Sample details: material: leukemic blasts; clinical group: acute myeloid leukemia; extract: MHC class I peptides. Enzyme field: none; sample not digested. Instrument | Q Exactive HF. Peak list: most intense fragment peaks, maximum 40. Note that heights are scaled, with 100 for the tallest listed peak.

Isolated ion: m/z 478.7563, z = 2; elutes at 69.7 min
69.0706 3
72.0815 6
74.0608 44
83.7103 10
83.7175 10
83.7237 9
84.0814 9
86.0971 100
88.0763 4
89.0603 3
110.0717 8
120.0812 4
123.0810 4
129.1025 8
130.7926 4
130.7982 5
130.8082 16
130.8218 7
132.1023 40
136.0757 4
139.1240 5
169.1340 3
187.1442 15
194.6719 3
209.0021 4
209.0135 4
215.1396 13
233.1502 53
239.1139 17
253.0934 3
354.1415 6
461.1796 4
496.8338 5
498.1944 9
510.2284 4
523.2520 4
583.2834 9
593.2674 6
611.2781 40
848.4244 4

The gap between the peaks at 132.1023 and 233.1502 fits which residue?
The spacing of 101.0479 matches threonine (T), whose residue mass is 101.0477.

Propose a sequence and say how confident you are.
1. THDSGLITI (0.99)

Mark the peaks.
- 74.06: a1
- 86.10: immonium L/I
- 110.07: immonium H
- 132.10: y1
- 215.14: y2-18
- 233.15: y2
- 239.11: b2
- 253.09: internal-HD
- 354.14: b3
- 498.19: b5
- 583.28: a6
- 593.27: b6-18
- 611.28: b6

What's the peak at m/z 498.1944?
The ion at m/z 498.1944 is b5, corresponding to the first 5 residues (THDSG), charge 1+.

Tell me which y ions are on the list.
y1 and y2.

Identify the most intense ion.
m/z 86.0971 is immonium L/I: the immonium ion of leucine or isoleucine.